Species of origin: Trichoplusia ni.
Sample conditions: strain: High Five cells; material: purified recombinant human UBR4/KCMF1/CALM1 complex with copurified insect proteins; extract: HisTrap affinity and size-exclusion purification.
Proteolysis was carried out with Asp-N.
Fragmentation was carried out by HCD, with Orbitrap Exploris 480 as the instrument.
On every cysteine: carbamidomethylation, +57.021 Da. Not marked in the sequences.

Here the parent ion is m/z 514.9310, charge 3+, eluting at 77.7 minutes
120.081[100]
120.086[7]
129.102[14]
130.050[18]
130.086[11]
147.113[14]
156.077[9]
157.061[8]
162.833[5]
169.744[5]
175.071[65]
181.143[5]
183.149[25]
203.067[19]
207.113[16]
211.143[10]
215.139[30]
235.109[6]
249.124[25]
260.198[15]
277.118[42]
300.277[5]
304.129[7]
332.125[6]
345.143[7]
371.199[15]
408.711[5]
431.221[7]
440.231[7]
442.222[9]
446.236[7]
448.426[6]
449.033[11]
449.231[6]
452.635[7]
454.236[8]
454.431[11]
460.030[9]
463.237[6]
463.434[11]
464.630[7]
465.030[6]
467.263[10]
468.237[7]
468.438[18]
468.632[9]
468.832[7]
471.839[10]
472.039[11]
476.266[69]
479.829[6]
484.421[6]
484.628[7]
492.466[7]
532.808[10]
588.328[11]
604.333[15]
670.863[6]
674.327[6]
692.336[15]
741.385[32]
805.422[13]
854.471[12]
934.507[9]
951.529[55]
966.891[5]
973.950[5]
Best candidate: DSFEIPIHTNELK (confident)
Molecular formula: C69H107N17O23
Calculated mass: 1541.7726 Da
Error: -0.9 ppm
Explained intensity: 65%
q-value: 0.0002
Protein match: Uncharacterized protein LOC113496305 (LOC113496305, A0A7E5VSC8)
Precursor neutral mass: 1541.771 Da
Order taken from the database: D1-S2, F3-E4, T9-E11
Assignments: F immonium (120.081); y1-H2O (129.102); y1-NH3 (130.086); y1 (147.113); a2 (175.071); IP-CO internal (183.149); b2 (203.067); SF-CO internal (207.113); IP internal (211.143); SF internal (235.109); FE-CO internal (249.124); y2 (260.198); FE internal (277.118); b3-H2O (332.125); TNE internal (345.143); y6++ (371.199); y8-H2O++ (467.263); y8++ (476.266); y9++ (532.808); y10-H2O++ (588.328); y5 (604.333); y11++ (670.863); PIHTNE internal (692.336); y6 (741.385); y7 (854.471); y8-NH3 (934.507); y8 (951.529)